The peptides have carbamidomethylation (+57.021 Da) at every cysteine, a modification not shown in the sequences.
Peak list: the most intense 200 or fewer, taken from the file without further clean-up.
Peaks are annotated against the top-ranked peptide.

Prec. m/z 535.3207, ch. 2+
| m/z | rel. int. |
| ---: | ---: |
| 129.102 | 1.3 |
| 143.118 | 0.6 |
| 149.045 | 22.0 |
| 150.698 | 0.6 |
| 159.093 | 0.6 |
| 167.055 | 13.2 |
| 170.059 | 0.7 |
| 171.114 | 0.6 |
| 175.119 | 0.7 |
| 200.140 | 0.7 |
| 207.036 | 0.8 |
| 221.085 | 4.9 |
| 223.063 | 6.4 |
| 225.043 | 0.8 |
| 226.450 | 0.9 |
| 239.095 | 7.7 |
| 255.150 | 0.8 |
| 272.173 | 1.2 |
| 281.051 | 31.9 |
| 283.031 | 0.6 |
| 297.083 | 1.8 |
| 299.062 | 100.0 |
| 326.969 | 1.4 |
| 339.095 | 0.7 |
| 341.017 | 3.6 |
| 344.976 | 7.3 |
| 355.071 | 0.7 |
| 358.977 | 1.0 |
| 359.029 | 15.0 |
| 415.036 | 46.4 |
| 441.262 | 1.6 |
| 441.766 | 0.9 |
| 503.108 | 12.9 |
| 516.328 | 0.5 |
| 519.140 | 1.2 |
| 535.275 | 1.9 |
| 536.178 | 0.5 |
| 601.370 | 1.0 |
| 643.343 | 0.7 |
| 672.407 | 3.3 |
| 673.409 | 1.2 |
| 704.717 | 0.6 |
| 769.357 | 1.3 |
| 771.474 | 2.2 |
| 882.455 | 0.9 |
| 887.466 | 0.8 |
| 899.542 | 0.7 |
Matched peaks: 175.119 [y1 +R], 601.370 [y5], 672.407 [y6 +A], 771.474 [y7 +V], 899.542 [y8 +Q], 171.114 [b2 +VA], 441.262 [y8-H2O²⁺], 143.118 [a2], 441.766 [y8-H2O²⁺+i], 673.409 [y6+i]
Likeliest peptide: VAQVALEIAR
Match probability: 0.60

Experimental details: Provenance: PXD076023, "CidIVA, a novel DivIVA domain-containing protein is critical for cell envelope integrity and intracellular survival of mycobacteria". Experimental condition: organism: Mycobacterium smegmatis; material: cell lysate immunoprecipitate; treatment: anti-FLAG pull-down; time: 12 h growth. The digestion used trypsin. Instrument: orbitrap (fragmentation by HCD).